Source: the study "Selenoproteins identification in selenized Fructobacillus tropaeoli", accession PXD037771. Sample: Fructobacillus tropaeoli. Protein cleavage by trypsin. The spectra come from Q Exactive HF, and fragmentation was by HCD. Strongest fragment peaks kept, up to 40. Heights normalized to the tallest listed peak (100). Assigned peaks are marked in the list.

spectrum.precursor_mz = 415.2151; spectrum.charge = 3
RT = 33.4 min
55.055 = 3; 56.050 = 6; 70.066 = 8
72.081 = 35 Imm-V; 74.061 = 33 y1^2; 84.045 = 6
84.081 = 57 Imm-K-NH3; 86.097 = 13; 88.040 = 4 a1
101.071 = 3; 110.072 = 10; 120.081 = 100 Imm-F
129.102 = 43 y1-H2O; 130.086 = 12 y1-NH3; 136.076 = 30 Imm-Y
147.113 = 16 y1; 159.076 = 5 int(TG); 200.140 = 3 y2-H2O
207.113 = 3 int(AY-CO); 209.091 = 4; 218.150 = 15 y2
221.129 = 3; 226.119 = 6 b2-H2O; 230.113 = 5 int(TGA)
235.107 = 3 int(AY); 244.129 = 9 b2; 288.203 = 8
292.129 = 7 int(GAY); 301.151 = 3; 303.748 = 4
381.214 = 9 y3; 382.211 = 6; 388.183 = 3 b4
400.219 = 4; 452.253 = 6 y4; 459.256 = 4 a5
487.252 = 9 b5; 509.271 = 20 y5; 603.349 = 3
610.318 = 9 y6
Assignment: DKSGVFTGAYAK [firm]
Mods: none; Formula: C56H86N14O18; Calculated monoisotopic mass: 1242.6245 Da; Precursor error: -0.8 ppm; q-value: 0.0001; Protein match: Leucine--tRNA ligase (leuS, A0ABN9YPF6); Location: 303-314; Species: Fructobacillus tropaeoli; Precursor neutral mass: 1242.623 Da